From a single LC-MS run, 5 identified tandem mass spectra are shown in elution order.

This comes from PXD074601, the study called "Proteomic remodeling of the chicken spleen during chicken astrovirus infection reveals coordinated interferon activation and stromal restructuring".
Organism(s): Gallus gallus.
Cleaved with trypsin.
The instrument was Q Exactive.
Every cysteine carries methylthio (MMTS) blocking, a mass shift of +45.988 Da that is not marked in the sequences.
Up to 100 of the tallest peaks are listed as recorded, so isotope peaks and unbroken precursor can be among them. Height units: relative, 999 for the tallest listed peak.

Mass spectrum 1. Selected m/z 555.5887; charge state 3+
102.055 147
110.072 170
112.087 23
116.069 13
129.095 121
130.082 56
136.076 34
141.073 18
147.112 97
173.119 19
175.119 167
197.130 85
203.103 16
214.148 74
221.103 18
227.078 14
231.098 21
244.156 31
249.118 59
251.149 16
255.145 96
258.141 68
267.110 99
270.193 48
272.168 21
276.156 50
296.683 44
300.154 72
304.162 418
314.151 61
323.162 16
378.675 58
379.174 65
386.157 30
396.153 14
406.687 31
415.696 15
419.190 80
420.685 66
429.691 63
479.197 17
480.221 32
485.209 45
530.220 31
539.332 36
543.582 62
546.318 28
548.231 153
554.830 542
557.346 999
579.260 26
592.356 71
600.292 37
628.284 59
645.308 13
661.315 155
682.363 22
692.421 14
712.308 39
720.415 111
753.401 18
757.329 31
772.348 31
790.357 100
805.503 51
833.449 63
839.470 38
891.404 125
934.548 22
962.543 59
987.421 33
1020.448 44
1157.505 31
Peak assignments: y1 +R 175.119; y2 +E 304.162; y3 +D 419.190; y4 +E 548.231; y5 +L 661.315; y6 +E 790.357; y7 +T 891.404; y8 +E 1020.448; y9 +H 1157.505; y9++ 579.260; y11++ +HE 712.308; b5 645.308; b5++ 323.162; y4-H2O 530.220; y6-H2O 772.348; b5-NH3 628.284; b5-H2O++ 314.151; b6-NH3 757.329; b6-H2O++ 378.675; b7-NH3++ 429.691; b8-NH3 987.421; EHE internal 396.153; immonium E 102.055; immonium H 110.072; immonium R-NH3 112.087
Sequence: QLHEHETELEDER (prob. 99%)
Mass error: +0.3 ppm; Share of listed intensity explained: 36%; Protein match: Myosin-11 (MYH11, P10587)

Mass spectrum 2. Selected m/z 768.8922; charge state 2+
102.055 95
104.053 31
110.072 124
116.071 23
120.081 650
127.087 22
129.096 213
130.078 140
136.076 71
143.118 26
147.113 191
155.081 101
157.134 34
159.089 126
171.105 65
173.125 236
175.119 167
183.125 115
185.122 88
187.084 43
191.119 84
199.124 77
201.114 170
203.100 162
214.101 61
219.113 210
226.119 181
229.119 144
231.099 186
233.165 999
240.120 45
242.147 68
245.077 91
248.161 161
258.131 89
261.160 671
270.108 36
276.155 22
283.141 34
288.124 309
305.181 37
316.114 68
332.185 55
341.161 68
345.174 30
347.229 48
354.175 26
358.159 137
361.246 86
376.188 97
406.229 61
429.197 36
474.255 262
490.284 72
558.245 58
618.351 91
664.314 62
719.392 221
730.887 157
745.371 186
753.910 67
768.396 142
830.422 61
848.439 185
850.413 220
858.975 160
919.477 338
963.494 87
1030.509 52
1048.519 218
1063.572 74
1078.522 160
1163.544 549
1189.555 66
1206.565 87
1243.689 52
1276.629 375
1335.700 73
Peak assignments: y1 +K 147.113; y2 +T 248.161; y3 +I 361.246; y4 +E 490.284; y5 +Q 618.351; y6 +T 719.392; y7 +E 848.439; y8 +A 919.477; y9 +E 1048.519; y10 +D 1163.544; y11 +L 1276.629; b2 +LF 261.160; y7-H2O 830.422; y9-H2O 1030.509; a2 233.165; LD internal 229.119; ET internal 231.099; DE internal 245.077; DEA internal 316.114; LDE internal 358.159; FLD internal 376.188; LDEA internal 429.197; immonium E 102.055; immonium F 120.081
Sequence: LFLDEAETQEITK (prob. 99%)
Mass error: -1.3 ppm; Share of listed intensity explained: 52%; Protein match: Isoleucine--tRNA ligase, cytoplasmic (IARS, A0A8V1AAK5)

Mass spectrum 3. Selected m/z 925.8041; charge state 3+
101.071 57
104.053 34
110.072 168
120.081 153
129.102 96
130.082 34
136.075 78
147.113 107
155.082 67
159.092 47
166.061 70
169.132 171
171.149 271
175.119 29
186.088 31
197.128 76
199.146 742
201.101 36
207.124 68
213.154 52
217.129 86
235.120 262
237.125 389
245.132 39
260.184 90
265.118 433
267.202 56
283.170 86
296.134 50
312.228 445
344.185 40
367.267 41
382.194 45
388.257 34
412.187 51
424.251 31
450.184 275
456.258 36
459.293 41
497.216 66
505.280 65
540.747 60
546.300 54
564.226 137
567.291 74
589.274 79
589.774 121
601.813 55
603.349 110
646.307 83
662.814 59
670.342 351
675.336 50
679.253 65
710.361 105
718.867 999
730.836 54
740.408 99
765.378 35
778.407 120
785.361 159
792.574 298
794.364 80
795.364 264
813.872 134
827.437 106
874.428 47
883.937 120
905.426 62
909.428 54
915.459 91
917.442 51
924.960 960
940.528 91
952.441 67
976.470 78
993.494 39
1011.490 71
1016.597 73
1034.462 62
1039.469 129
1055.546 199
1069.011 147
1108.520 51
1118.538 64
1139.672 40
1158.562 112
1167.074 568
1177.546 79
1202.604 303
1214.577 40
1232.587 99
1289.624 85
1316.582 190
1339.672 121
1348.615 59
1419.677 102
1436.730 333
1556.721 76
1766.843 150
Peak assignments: y1 +K 147.113; y4 +PGC 450.184; y5 +N 564.226; y6 +D 679.253; y8 +LL 905.426; y9 +E 1034.462; y12 +SNI 1348.615; y13 +A 1419.677; y14 +H 1556.721; y16 +PL 1766.843; y16++ 883.937; y18++ +GQ 976.470; y20++ +NA 1069.011; y21++ +V 1118.538; y22++ +P 1167.074; y23++ +M 1232.587; b2 +VV 199.146; b3 +L 312.228; y1-H2O 129.102; y22-NH3++ 1158.562; a2 171.149; HAS internal 296.134; PVNAGQ internal 567.291; immonium Q 101.071; immonium M 104.053; immonium H 110.072
Sequence: VVLMPVNAGQPLHASNIELLDNPGCK (prob. 99%)
Mass error: -0.5 ppm; Share of listed intensity explained: 31%; Protein match: Inositol 1,4,5-trisphosphate receptor (ITPR2, F1P1X4)

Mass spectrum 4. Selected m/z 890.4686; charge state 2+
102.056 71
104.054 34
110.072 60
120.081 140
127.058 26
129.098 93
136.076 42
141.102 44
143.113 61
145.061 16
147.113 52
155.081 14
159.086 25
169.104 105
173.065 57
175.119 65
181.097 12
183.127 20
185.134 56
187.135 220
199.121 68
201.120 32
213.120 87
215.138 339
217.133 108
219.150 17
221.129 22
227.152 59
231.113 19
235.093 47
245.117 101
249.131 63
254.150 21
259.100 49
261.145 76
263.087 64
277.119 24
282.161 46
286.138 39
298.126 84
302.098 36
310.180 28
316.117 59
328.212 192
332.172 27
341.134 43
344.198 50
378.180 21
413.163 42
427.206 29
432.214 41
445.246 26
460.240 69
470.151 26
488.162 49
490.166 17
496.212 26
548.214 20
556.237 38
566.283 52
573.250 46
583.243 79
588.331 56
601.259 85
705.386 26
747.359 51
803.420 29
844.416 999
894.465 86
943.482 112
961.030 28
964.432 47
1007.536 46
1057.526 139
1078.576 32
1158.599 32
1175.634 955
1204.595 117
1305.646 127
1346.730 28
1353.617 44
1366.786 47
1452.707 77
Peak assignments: y1 +K 147.113; y8 747.359; y9 +P 844.416; y10 +V 943.482; y11 +N 1057.526; y12 +F 1204.595; y13 +T 1305.646; y14 +F 1452.707; b2 +TL 215.138; b6-H2O 705.386; VPG internal 254.150; TSP internal 286.138; immonium F 120.081
Sequence: TLLFTFNVPGSGNTSPK (prob. 99%)
Mass error: +1.3 ppm; Share of listed intensity explained: 33%; Protein match: PAT complex subunit CCDC47 (CCDC47, A0A8V0ZLD8)

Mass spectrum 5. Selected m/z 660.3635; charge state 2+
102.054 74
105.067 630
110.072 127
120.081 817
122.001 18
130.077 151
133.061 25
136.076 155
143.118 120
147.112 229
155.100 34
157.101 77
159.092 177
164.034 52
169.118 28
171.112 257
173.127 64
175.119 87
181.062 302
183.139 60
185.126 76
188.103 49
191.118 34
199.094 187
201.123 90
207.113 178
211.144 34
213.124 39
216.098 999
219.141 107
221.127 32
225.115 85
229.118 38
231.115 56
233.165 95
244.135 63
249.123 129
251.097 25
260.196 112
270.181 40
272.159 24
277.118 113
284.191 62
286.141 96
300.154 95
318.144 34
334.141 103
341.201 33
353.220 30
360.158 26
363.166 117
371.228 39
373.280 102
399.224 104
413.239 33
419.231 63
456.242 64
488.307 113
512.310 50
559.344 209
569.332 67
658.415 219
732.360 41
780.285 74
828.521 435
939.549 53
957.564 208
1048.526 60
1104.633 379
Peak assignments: y1 +K 147.112; y2 +I 260.196; y3 +L 373.280; y4 +D 488.307; y5 +A 559.344; y6 +V 658.415; y8 +GI 828.521; y9 +E 957.564; y10 +F 1104.633; b2 +SQ 216.098; b3 +F 363.166; y9-H2O 939.549; a2 188.103; GI-CO internal 143.118; GI internal 171.112; DL-CO internal 201.123; DL internal 229.118; FE-CO internal 249.123; GIV internal 270.181; FE internal 277.118; VAD internal 286.141; EGI internal 300.154; FEG internal 334.141; EGIV internal 399.224; ADLI internal 413.239; immonium E 102.054; immonium F 120.081
Sequence: SQFEGIVADLIK (prob. 99%)
Mass error: -0.6 ppm; Share of listed intensity explained: 59%; Protein match: Stress-70 protein, mitochondrial (HSPA9, Q5ZM98)